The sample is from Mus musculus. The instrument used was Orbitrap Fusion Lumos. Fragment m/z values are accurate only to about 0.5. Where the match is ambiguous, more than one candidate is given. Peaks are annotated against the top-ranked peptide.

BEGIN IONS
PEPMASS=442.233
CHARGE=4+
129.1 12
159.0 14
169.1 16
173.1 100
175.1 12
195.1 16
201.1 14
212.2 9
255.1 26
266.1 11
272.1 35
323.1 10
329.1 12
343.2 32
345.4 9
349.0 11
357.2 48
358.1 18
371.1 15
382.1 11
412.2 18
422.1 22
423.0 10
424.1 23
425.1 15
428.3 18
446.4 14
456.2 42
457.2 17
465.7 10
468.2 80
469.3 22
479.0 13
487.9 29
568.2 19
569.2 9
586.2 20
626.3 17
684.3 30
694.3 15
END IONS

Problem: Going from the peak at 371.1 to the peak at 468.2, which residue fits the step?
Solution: Gap 97.1: proline (P), residue mass 97.1.

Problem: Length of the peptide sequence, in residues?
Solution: Length: 15 residues.

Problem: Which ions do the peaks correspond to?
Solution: y1 +R (175.1), y2 +P (272.1), y3 +V (371.1), y4 +P (468.2), y6 +PE (694.3), b3 +RAE (357.2), b4 +V (456.2), b6 +LG (626.3), b7^2+ +H (382.1), b8^2+ +K (446.4), b9-H3PO4^2+ (487.9), a1 (129.1), a3 (329.1), y2-NH3 or b7^3+ (255.1), b4 isotope (457.2), y4 isotope (469.3)

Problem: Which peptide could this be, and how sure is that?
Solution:
1. RAEVLGHKT[+79.9663]PEPVPR, probability 99%